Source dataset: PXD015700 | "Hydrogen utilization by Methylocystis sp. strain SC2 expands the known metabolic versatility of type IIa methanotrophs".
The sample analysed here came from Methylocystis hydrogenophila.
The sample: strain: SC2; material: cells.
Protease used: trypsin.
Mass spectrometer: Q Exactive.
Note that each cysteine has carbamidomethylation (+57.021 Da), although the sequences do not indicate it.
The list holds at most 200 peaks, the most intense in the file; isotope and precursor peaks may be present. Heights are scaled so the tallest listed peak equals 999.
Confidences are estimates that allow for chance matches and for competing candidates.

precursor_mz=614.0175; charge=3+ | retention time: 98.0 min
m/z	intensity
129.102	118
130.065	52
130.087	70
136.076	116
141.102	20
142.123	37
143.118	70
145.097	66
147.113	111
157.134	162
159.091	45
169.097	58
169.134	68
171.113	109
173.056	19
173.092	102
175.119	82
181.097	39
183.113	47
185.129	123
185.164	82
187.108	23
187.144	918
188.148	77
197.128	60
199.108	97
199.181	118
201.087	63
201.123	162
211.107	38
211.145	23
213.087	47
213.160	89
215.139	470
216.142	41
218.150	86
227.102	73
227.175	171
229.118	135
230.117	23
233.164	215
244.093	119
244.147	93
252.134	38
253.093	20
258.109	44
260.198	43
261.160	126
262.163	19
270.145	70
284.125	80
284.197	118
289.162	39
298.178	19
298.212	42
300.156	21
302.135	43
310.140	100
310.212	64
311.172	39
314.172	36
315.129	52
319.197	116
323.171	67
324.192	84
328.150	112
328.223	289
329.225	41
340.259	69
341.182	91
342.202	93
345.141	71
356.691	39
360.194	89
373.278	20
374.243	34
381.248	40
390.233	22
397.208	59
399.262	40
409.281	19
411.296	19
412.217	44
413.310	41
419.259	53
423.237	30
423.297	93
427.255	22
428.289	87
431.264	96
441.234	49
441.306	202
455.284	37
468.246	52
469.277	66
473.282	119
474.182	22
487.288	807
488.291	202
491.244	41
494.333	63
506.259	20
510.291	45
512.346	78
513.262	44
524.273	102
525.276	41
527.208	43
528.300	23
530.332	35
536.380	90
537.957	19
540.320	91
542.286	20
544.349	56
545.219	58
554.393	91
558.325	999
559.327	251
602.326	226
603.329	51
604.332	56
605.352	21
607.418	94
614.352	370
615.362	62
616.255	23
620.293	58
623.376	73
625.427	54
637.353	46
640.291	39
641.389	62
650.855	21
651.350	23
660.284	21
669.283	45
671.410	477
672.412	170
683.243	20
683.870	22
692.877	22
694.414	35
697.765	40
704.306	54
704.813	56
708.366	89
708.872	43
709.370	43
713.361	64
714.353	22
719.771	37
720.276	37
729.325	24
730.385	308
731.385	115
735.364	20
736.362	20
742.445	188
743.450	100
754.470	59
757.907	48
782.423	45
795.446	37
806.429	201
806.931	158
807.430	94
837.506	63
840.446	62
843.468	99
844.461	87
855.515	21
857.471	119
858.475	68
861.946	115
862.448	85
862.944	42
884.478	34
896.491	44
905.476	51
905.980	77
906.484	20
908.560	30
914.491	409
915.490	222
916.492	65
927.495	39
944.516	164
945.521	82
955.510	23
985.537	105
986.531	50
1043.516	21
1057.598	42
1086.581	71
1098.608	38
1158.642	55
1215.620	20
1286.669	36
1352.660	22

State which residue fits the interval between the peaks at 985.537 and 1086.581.
The two peaks differ by 101.044; this matches threonine (T), residue mass 101.048.

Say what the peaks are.
  147.113 y1 +K
  218.150 y2 +A
  319.197 y3 +T
  390.233 y4 +A
  487.288 y5 +P
  244.147 y5^2+
  558.325 y6 +A
  671.410 y7 +I
  742.445 y8 +A
  857.471 y9 +D
  914.491 y10 +G
  985.537 y11 +A
  1086.581 y12 +T
  1215.620 y13 +E
  1286.669 y14 +A
  215.139 b2 +TI
  328.223 b3 +L
  441.306 b4 +L
  554.393 b5 +L
  625.427 b6 +A
  754.470 b7 +E
  855.515 b8 +T
  1098.608 b11 +AGD
  129.102 y1-H2O
  130.087 y1-NH3
  201.123 y2-NH3
  187.108 y4-NH3^2+
  469.277 y5-H2O
  840.446 y9-NH3
  896.491 y10-H2O
  197.128 b2-H2O
  310.212 b3-H2O
  423.297 b4-H2O
  536.380 b5-H2O
  607.418 b6-H2O
  837.506 b8-H2O
  187.144 a2
  413.310 a4
  141.102 int(AP-CO)
  145.097 int(TA-CO)
  157.134 int(LA-CO)
  169.097 int(AP)
  173.056 int(GD)
  173.092 int(TA)
  185.129 int(LA)
  199.181 int(IL-CO)
  201.087 int(AE)
  227.175 int(IL)
  244.093 int(AGD)
  252.134 int(PAT-H2O)
  270.145 int(PAT)
  284.125 int(AET-H2O)
  298.212 int(LLA)
  300.156 int(DAI)
  302.135 int(AET)
  314.172 int(LAE)
  315.129 int(AGDA)
  340.259 int(ILL)
  341.182 int(APAT)
  345.141 int(TAGD)
  411.296 int(LLLA)
  427.255 int(LLAE)
  188.148 a2 M+1
  216.142 b2 M+1
  329.225 b3 M+1
  488.291 y5 M+1
  559.327 y6 M+1
  672.412 y7 M+1
  743.450 y8 M+1
  858.475 y9 M+1
  915.490 y10 M+1
  916.492 y10 M+2

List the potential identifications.
- TILLLAETAGDAIAPATAK, 0.99

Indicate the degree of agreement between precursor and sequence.
Calculated m/z: 614.0191; error: -2.5 ppm.